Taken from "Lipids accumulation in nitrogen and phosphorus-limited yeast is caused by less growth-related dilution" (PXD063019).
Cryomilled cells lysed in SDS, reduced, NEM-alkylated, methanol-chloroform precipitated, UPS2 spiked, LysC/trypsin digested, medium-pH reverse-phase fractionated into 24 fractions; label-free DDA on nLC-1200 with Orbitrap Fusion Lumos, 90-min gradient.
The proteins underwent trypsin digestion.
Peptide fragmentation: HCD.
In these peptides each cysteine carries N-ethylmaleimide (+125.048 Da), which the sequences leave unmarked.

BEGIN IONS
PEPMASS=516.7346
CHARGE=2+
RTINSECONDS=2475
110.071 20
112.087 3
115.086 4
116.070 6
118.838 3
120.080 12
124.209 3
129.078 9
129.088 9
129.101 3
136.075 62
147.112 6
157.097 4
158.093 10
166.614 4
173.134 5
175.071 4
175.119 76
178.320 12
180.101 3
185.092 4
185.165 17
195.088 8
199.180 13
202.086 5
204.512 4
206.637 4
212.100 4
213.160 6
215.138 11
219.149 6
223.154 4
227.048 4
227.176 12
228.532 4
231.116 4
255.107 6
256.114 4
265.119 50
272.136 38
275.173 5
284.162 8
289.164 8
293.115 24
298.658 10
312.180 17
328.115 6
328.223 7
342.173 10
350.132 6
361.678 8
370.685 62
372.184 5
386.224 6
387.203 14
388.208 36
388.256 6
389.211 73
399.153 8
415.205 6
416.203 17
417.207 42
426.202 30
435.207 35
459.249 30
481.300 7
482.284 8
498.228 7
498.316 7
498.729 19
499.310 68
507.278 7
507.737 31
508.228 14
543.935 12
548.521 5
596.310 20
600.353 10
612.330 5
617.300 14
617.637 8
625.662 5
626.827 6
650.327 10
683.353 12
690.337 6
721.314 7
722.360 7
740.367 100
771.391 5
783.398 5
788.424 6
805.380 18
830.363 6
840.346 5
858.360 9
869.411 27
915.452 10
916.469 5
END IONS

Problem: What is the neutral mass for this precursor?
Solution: Mass (neutral) 1031.455 Da, computed as (m/z − 1.00728) × 2.

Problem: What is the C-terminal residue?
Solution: R (arginine).

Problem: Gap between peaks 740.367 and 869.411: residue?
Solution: The gap equals 129.044 and corresponds to glutamate (E), which has a residue mass of 129.043.

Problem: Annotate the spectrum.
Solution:
y1: 175.12
y2: 312.18
y3: 459.25
y4: 596.31
y4^2: 298.66
y5^2: 342.17
y6: 740.37
y6^2: 370.69
y7: 869.41
y7^2: 435.21
b2: 293.12
b3: 350.13
b7: 858.36
y1-17: 158.09
y6-18: 722.36
y6-18^2: 361.68
y7-18^2: 426.20
b7-18: 840.35
a2: 265.12
a7: 830.36
parent-18^2: 507.74
parent-17^2: 508.23
imm H: 110.07
imm R-17: 112.09
imm F: 120.08
imm Y: 136.08

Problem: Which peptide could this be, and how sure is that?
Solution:
1) YEGSHFHR (very strong)

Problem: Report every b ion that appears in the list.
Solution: b2, b3 and b7.

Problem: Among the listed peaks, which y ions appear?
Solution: y1, y2, y3, y4, y5, y6 and y7.

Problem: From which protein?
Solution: Peptidyl-prolyl cis-trans isomerase (FGENESH: predicted gene_1.394, A0A0K3C6R4, Rhodotorula toruloides), residues 81 to 88; the same sequence is also encoded elsewhere (other genes: 3).